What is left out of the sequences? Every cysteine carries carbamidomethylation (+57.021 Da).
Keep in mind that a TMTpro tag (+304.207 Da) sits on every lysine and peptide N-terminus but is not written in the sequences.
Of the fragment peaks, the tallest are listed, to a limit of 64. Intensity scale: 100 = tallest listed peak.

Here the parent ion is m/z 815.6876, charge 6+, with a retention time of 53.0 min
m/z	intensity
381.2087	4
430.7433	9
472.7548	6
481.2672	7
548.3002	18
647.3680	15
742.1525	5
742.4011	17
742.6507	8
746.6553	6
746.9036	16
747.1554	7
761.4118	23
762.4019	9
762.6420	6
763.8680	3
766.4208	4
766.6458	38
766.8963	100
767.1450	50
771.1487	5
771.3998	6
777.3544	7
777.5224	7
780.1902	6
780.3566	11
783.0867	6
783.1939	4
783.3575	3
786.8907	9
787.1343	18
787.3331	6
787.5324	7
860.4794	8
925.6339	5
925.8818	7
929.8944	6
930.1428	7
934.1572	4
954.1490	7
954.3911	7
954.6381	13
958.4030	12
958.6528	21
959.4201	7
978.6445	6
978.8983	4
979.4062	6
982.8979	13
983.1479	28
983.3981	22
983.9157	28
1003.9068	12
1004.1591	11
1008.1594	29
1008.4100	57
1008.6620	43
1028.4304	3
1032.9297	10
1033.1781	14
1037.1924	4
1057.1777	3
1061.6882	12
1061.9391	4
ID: no confident match
Neutral mass: 4888.082 Da

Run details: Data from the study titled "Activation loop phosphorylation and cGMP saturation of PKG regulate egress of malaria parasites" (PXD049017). Sampled organism(s): Plasmodium falciparum 3D7. Sample details: strain: 3D7; material: schizonts; treatment: compound 2 for 2 h then washout for 15 min; extract: phosphopeptides (SMOAC TiO2 and Fe-NTA), high pH reversed-phase fraction; tmt mix: PKG-GFP control, pkg T695A and pkg T695E lines (rapamycin treated), 3 biological x 2 technical replicates; fraction: 4. The digest was prepared with trypsin. The instrument was Orbitrap Eclipse, and the fragmentation method was CID.